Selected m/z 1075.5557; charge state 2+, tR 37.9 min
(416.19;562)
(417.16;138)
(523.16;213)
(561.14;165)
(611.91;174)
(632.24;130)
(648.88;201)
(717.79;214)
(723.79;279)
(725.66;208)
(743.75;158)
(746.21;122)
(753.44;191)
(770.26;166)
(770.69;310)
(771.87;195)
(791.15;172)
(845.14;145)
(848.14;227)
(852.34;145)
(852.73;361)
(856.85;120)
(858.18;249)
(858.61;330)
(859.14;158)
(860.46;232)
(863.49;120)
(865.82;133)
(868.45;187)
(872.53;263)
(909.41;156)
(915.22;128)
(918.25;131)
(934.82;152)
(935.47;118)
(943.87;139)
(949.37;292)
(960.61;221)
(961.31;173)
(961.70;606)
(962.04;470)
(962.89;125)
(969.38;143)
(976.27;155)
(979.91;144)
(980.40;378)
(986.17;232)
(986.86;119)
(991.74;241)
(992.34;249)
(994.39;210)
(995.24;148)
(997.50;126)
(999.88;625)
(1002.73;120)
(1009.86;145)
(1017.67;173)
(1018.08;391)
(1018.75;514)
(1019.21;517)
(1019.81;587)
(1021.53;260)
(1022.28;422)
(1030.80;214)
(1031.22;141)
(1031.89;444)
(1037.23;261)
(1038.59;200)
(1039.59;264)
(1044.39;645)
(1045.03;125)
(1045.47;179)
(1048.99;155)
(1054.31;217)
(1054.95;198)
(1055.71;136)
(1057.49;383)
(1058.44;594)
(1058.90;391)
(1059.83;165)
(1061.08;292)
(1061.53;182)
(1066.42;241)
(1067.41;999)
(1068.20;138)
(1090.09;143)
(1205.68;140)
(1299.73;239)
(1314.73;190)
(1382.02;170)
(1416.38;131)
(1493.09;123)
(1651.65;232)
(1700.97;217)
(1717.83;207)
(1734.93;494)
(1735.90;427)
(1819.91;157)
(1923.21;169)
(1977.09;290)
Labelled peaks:
mz,ion
1067.41,prec-17^2
416.19,y3
1734.93,b18
1735.90,b18 iso1
770.69,b8
1977.09,y20-17
1021.53,b11
1717.83,b18-17
771.87,b8 iso1
753.44,b8-17
1205.68,b13
417.16,y3 iso1
Peptide candidates:
* RTGPSSALPGPSPQQASDQLR | fairly high, 90%
Formula: C89H148N30O32; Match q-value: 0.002

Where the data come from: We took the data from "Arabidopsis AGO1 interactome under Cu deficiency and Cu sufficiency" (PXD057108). Sample organism: Arabidopsis thaliana. Recorded for this sample: strain: Col-0; material: seedlings; time: 12 days growth; extract: Strep-Tactin affinity purification of TST-AGO1 complexes. Digestion was done with trypsin. MS instrument: Orbitrap Fusion | fragmentation: CID. The fragment scans are low resolution (about ±0.5 m/z).